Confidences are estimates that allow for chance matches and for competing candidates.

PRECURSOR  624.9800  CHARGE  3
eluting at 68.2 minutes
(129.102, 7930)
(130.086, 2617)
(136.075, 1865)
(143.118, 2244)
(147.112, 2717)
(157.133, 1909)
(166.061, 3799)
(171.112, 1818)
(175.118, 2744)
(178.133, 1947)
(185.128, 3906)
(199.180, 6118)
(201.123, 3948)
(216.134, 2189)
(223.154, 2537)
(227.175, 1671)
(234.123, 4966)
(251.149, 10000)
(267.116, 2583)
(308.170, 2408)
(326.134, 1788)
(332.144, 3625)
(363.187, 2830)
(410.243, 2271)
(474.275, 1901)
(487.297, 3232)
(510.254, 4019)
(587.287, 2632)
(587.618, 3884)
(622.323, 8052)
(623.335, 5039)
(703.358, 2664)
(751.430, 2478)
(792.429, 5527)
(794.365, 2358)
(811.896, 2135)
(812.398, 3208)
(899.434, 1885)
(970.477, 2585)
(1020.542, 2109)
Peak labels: 147.112 (y1 +K), 363.187 (y3 +SE), 510.254 (y4 +F), 623.335 (y5 +L), 751.430 (y6 +K), 811.896 (y14++), 587.287 (y15+++ +H), 251.149 (b2 +LH), 308.170 (b3 +G), 794.365 (b7), 129.102 (y1-H2O), 130.086 (y1-NH3), 223.154 (a2), 587.618 (y15+++ isotope), 812.398 (y14++ isotope)
Assignment: LHGLDEEAEQKLFSEK
Estimated confidence: confident
Modifications: none; Formula: C82H129N21O29; Monoisotopic mass: 1871.9265 Da; Mass error: -4.4 ppm; Matched intensity: 42%; Protein match: DNA replication licensing factor MCM4 (MCM4, P33991); Organism: Homo sapiens; Neutral mass: 1871.918 Da

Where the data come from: Sample species: Homo sapiens. Sample details: material: cultured cells; fraction: HILIC fraction 11. Peptides were produced with trypsin as the protease. The data were collected using HCD fragmentation.